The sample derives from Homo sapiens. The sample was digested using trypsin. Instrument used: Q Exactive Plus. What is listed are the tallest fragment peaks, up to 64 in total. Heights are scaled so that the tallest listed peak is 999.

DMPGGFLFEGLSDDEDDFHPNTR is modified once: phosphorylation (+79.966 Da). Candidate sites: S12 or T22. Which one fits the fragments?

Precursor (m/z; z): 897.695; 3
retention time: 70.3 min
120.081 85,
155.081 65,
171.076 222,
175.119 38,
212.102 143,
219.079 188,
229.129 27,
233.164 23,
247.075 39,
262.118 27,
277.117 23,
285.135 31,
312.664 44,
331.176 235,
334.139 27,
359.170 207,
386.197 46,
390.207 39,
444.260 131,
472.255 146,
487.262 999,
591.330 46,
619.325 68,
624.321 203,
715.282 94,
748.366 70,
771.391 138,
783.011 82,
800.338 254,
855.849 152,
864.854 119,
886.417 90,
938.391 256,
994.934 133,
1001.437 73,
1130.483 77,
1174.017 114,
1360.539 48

Evidence: y4 at 487.262, y5 at 624.321 and y6 at 771.391. Fits S12. Does not fit T22. The modified residue is S12: DMPGGFLFEGLS[Phospho]DDEDDFHPNTR.

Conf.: very strong
Fragment matches: 120.081 imm. F, 155.081 int(PG), 175.119 y1, 212.102 int(PN), 219.079 a2, 247.075 b2, 262.118 int(GGF), 277.117 int(FE), 285.135 int(FH), 312.664 y5(2+), 334.139 int(FEG), 359.170 int(PGGF), 386.197 y6(2+), 390.207 y3, 472.255 int(PGGFL), 487.262 y4, 619.325 int(PGGFLF), 624.321 y5, 715.282 y12-98(2+), 771.391 y6, 800.338 y14-98(2+), 864.854 y15-98(2+), 886.417 y7, 938.391 y16-98(2+), 994.934 y17-98(2+), 1001.437 y8, 1130.483 y9, 1174.017 y21-98(2+), 1360.539 y11